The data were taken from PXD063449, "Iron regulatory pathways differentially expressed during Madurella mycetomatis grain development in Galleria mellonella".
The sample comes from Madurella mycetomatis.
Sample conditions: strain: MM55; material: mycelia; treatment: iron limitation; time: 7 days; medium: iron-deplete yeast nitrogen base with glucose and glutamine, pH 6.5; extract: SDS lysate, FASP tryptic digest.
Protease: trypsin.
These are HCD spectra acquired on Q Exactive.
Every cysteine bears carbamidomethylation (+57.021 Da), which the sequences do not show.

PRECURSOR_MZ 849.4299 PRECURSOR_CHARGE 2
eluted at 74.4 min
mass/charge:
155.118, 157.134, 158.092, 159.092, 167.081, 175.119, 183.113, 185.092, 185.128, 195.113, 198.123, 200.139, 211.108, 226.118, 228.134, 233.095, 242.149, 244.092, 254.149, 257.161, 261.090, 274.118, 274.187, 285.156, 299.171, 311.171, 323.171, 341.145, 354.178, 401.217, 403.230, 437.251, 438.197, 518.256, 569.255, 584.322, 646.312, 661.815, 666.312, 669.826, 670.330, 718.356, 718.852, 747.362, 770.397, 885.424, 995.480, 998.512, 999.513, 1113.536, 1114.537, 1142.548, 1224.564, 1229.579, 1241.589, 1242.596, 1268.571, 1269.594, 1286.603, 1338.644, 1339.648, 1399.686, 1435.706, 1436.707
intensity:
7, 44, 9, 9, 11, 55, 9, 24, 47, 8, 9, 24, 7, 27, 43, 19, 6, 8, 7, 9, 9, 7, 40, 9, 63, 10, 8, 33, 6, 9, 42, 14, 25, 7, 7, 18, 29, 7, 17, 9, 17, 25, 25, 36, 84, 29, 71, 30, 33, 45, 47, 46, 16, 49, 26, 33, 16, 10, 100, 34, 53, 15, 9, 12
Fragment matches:
mz,ion
1286.603,y12
995.480,y9
299.171,b3
175.119,y1
1229.579,y11
185.128,b2
1142.548,y10
157.134,a2
228.134,LN internal
403.230,y3
274.187,y2
747.362,y7
646.312,y6
200.139,LN-28 internal
1399.686,y13
158.092,y1-17
257.161,y2-17
285.156,NLG internal
244.092,GAD internal
518.256,y4
Call: ALNLGSFFTTGADEVR 99%
Modified residues: none; Theoretical neutral mass: 1696.8420 Da; Share of listed intensity explained: 46%; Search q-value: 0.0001; From protein: Obg-like ATPase 1 (MMYC01_206335, A0A175W112); Protein positions: 304-319; Neutral mass: 1696.845 Da; Order not fixed by the main ion series: A1-L2, F8-T9, G11-A12
Probable co-eluting peptide: EMPPQDIDWFYVR/2 at m/z 848.40, with b2 261.090, y3 437.251, y4 584.322, y5 770.397, y6 885.424, y7 998.512, y8 1113.536, y9 1241.589, y10 1338.644, y11 1435.706